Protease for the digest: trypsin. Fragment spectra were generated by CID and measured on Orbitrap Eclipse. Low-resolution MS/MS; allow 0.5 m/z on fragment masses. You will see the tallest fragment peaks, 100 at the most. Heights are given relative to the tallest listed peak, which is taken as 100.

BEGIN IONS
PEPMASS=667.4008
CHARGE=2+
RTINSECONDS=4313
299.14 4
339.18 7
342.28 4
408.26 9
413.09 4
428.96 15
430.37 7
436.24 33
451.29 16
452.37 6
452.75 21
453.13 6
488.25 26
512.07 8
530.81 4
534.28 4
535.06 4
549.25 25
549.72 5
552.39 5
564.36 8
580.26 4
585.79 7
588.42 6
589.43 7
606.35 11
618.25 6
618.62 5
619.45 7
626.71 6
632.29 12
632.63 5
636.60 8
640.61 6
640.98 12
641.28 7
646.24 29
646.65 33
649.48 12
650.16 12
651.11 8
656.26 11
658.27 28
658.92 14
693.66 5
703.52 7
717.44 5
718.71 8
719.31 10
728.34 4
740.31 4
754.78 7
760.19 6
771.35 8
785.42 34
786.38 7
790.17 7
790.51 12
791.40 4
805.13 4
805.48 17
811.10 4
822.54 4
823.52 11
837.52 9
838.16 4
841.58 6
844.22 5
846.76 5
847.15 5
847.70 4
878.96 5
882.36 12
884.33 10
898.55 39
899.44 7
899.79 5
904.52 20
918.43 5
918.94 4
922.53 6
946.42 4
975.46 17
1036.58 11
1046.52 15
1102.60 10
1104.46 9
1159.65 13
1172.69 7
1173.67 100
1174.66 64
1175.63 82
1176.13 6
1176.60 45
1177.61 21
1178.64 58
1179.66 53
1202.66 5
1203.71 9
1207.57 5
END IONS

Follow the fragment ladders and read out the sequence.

The precursor at m/z 667.4008, charge 2+, has a neutral mass of 1332.787 Da.

y series, read from the C-terminus, beginning at water plus a proton (19.018):
y 430.37: +411.35 = residues not identified by this step
y 728.34: +297.97 = residues not identified by this step
y 785.42: +57.08 = G
y 898.55: +113.13 = L/I
Taking the last y ion from MH+ leaves 435.24 = M with the terminal +304.21

b ladder, starting at 1.007 for a proton, read from the N-terminus:
b1 436.24: +435.23 = M with the terminal +304.21
b2 549.25: +113.01 = L/I
b3 606.35: +57.10 = G
b5 805.48: +199.13 = a gap that fits A + Q (order open)
b6 904.52: +99.04 = V
b7 975.46: +70.94 = A
b8 1046.52: +71.06 = A
b9 1159.65: +113.13 = L/I
How far from the last b ion to MH+ minus water? 156.13 = R

Sequence with mass gaps: [TMTpro]-MLG(199.13 Da)VAALR. Any L could be I.

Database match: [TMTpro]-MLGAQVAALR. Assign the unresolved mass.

- AQ: calculated 199.096, observed 199.13
Total: 1332.787 Da calculated, 1332.787 Da from the precursor.

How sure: 0.99
Fragment matches:
430.37	y4
728.34	y7
785.42	y8
898.55	y9
436.24	b1
549.25	b2
606.35	b3
805.48	b5
904.52	b6
975.46	b7
1046.52	b8
1159.65	b9
342.28	y3-NH3
588.42	b3-H2O
408.26	a1
658.27	prec-H2O++
786.38	y8 isotope
899.44	y9 isotope